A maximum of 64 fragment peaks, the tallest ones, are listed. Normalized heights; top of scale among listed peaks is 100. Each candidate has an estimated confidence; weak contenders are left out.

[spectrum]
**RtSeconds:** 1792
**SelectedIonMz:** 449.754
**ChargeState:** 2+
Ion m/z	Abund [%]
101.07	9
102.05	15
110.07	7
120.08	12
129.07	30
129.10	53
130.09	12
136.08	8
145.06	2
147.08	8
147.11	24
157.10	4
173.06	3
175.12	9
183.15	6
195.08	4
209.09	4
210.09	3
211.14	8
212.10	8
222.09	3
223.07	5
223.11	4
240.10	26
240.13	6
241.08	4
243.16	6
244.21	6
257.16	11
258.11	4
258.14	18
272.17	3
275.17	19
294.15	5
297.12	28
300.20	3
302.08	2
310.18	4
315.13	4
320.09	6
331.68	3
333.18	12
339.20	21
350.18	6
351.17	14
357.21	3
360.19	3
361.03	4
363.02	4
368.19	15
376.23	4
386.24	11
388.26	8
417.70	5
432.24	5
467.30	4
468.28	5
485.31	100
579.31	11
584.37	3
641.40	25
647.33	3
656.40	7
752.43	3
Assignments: 147.11 is y1 | 275.17 is y2 | 388.26 is y3 | 485.31 is y4 | 243.16 is y4++ | 584.37 is y5 | 641.40 is y6 | 258.11 is b2 | 315.13 is b3 | 129.10 is y1-H2O | 130.09 is y1-NH3 | 257.16 is y2-H2O | 258.14 is y2-NH3 | 467.30 is y4-H2O | 468.28 is y4-NH3 | 752.43 is y7-NH3 | 240.10 is b2-H2O | 241.08 is b2-NH3 | 297.12 is b3-H2O | 102.05 is a1 | 157.10 is internal-GV | 183.15 is internal-PL-CO | 211.14 is internal-PL | 339.20 is internal-PLQ | 101.07 is immonium Q
Best hit: EQGVPLQK (near certain, 99%)
Modifications: none | Intensity explained: 62% | Species: Entamoeba histolytica | Precursor neutral mass: 897.493 Da | Residues whose order the peaks leave open: E1-Q2
Further peaks fit a co-eluting peptide: DGM[Oxidation]FVGEK [z=2] - 173.06 is b2 | 320.09 is b3 | 333.18 is y3 | 432.24 is y4 | 579.31 is y5

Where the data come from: Species: Entamoeba histolytica HM-1:IMSS. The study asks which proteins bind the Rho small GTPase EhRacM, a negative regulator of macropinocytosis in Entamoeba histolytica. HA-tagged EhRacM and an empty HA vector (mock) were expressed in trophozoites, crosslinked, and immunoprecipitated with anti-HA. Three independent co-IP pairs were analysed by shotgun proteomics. Digestion protease: trypsin. Instrument of acquisition: Orbitrap Fusion Lumos.